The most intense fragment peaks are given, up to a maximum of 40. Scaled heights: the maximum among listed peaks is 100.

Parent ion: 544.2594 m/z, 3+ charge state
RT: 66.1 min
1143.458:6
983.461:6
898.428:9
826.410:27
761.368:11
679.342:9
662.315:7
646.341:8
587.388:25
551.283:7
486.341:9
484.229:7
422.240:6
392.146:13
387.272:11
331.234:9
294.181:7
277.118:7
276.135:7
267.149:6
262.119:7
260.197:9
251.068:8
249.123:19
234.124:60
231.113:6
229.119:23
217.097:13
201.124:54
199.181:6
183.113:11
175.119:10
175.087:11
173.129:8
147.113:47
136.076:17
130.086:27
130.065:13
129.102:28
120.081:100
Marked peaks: [(120.081, "imm. F"), (201.124, "a2"), (147.113, "y1"), (129.102, "y1-H2O"), (130.086, "y1-NH3"), (229.119, "b2"), (249.123, "internal-EF-CO"), (392.146, "internal-FED"), (761.368, "y7"), (898.428, "y8"), (260.197, "y2"), (331.234, "y3"), (646.341, "y6"), (277.118, "internal-EF")]
ID: VEFEDLHDAEDAIK
How sure: very high
Modifications: none | Mass error: +2.5 ppm | Share of listed intensity explained: 54% | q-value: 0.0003 | Termini: one end was not made by the enzyme

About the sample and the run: Digestion: trypsin. Measured on Q Exactive.